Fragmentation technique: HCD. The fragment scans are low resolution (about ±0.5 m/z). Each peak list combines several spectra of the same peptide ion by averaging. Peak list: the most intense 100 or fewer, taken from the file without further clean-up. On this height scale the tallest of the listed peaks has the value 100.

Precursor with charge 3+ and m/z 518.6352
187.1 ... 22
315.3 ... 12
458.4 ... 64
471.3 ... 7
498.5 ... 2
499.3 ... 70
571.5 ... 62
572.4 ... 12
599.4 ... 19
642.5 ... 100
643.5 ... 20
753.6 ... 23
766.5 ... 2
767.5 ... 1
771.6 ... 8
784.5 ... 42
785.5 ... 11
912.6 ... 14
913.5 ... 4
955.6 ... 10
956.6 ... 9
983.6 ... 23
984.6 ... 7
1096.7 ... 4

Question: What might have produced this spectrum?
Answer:
* RNVEVWQALLAVR [99%]

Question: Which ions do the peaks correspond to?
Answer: 458.4 = y4 | 471.3 = a4 | 499.3 = b4 | 571.5 = y5 | 572.4 = y5 iso1 | 642.5 = y6 or y11++ | 753.6 = y7-NH3 | 766.5 = b6-H2O | 784.5 = b6 | 785.5 = b6 iso1 | 912.6 = b7 | 913.5 = b7 iso1 | 955.6 = a8 | 983.6 = b8 | 984.6 = b8 iso1 | 1096.7 = b9

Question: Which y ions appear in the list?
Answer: y4 and y5.